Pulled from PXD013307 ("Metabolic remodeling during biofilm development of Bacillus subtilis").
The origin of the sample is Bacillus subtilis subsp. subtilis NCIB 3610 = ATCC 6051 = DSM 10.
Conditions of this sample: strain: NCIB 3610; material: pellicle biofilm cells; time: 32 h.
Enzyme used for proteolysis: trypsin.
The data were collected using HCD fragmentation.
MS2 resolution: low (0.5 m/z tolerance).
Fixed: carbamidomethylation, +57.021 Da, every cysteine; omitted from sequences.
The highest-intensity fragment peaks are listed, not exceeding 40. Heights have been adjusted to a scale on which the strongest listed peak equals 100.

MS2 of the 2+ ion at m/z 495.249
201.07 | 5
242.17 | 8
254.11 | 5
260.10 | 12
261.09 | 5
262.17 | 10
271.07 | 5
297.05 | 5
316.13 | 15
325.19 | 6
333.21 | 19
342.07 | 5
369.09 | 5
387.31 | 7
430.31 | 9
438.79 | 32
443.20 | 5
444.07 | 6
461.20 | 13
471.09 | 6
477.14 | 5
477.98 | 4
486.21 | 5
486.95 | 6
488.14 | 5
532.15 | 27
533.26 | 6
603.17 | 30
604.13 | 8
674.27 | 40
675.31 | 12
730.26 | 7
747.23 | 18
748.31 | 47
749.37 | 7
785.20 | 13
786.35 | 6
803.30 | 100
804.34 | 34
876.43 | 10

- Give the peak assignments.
  262.17 [y2] | 333.21 [y3] | 461.20 [y4] | 532.15 [y5] | 603.17 [y6] | 674.27 [y7] | 803.30 [y8] | 316.13 [b3] | 387.31 [b4] | 785.20 [y8-H2O] | 369.09 [b4-H2O] | 486.21 [prec-H2O++] | 533.26 [y5 M+1] | 604.13 [y6 M+1] | 675.31 [y7 M+1] | 804.34 [y8 M+1]

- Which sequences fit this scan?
  SVEAAAQADK - 0.99

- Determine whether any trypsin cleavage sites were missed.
  No missed sites.